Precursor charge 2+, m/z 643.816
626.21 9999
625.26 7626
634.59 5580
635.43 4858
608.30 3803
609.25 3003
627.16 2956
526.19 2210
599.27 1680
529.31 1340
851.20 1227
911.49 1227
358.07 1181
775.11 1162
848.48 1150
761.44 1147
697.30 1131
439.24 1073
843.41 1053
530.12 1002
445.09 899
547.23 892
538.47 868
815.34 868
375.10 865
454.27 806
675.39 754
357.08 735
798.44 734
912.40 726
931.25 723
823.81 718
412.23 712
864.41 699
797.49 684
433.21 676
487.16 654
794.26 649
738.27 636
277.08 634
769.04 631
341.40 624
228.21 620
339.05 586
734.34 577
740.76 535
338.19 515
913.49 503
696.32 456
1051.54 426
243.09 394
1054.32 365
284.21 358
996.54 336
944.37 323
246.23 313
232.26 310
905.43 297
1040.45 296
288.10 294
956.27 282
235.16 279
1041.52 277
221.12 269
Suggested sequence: (fo)-FTVNTGISYEK (toss-up, 60%) / FT(fo)VNTGISYEK (long shot, 25%)
The site of the modification is ambiguous.
Protein's organism: Saccharomyces cerevisiae
Ions assigned (first sequence):
ion	m/z
b2	277.08
b3-H2O	358.07
y3	439.24
y4	526.19
prec-H2O++	634.59
y6	696.32
b7	761.44
y7	797.49
b8	848.48
y8	911.49
y8 isotope	912.40

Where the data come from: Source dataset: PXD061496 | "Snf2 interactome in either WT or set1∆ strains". The biological source of the sample is Saccharomyces cerevisiae. Proteolysis: trypsin. The data come from Orbitrap Fusion. Fragment masses are of low resolution, good to about 0.5 m/z.